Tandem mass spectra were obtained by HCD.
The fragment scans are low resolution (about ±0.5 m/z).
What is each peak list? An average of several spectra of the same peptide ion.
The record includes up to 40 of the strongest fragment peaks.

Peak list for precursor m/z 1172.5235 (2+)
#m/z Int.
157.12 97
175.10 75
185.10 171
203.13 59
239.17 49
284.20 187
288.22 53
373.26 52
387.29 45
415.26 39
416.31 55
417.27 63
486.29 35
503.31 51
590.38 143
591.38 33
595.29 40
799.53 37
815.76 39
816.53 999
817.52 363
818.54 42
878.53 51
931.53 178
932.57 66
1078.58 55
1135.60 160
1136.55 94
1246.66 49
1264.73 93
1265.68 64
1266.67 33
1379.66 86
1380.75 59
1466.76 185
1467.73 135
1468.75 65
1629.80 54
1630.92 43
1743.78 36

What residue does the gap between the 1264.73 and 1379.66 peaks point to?
A difference of 114.93 is observed; it matches aspartate (D), residue mass 115.03.

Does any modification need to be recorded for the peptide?
No, none to report.

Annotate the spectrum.
816.53 is y7 | 817.52 is y7 M+1 | 284.20 is b3 | 1466.76 is y13 | 931.53 is y8 | 185.10 is b2 | 1135.60 is y10 | 590.38 is y5 | 1467.73 is y13 M+1 | 157.12 is y1-H2O or a2 | 1136.55 is y10 M+1 | 1264.73 is y11 | 1379.66 is y12 | 175.10 is y1 | 932.57 is y8 M+1 | 1265.68 is y11 M+1 | 1380.75 is y12 M+1 | 416.31 is y3 | 1078.58 is y9 | 1629.80 is y14 | 288.22 is y2 | 503.31 is y4 | 878.53 is b8 | 1246.66 is y11-H2O | 387.29 is a4 | 1630.92 is y14 M+1 | 415.26 is b4 | 799.53 is y7-NH3 | 1743.78 is y15 | 591.38 is y5 M+1

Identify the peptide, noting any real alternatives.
{"AIVMADNYSDEGFDPESSQLR": "99%"}

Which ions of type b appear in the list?
b2, b3, b4 and b8.

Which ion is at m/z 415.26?
The peak at m/z 415.26 is b4: the first 4 residues (AIVM), charge 1+.